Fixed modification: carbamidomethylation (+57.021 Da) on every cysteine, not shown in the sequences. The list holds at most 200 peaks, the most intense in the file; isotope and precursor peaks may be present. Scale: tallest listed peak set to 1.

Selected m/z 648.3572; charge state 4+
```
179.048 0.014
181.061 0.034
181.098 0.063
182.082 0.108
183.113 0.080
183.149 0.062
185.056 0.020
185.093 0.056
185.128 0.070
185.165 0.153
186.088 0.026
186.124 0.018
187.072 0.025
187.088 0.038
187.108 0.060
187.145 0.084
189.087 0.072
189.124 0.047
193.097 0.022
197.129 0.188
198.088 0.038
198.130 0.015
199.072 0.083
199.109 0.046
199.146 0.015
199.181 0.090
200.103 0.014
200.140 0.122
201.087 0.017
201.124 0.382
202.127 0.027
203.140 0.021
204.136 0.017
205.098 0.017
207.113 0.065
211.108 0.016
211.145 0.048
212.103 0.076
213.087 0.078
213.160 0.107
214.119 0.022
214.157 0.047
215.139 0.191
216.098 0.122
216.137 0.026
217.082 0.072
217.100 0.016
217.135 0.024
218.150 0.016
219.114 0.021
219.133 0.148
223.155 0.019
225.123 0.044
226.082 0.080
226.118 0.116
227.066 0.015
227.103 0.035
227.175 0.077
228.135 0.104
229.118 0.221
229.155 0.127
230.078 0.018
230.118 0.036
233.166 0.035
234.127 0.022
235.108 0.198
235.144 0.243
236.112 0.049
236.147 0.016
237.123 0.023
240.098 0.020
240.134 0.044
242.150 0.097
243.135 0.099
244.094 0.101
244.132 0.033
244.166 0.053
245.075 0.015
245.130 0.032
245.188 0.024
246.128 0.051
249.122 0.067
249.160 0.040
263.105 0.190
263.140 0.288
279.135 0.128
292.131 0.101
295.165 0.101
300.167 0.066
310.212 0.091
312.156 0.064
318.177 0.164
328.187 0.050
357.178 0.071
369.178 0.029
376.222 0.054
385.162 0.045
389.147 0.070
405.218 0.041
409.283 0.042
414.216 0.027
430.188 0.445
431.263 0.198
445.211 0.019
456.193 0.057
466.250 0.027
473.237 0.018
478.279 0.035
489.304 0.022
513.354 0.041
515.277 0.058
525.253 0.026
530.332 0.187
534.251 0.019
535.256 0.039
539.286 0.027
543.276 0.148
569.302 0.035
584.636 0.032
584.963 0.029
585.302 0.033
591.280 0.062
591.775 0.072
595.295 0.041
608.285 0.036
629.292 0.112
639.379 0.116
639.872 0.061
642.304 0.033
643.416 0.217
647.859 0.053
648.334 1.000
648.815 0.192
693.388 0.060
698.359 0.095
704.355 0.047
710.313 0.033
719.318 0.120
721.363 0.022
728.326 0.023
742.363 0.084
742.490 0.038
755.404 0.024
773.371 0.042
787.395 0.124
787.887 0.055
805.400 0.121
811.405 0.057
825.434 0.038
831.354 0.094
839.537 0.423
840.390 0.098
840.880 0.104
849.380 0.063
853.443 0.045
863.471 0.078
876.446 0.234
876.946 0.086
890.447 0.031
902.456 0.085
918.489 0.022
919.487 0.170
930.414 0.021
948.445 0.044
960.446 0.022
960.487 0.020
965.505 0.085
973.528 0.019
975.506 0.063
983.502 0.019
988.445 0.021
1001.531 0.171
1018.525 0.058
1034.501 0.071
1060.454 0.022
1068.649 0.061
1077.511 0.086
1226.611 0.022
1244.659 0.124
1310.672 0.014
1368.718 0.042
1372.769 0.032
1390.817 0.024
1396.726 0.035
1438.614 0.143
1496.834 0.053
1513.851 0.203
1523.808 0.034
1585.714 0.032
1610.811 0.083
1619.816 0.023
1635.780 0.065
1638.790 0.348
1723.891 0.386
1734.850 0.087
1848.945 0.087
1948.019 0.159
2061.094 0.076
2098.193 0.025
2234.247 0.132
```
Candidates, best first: unidentified

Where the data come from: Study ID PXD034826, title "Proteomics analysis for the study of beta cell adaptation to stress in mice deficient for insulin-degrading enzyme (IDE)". Organism: Mus musculus. Conditions of this sample: strain: NOD; material: pancreatic islets. Digestion of the proteins employed trypsin. Mass spectrometer: timsTOF. Processing: isotope clusters collapsed and converted to charge 1; other peaks left as measured.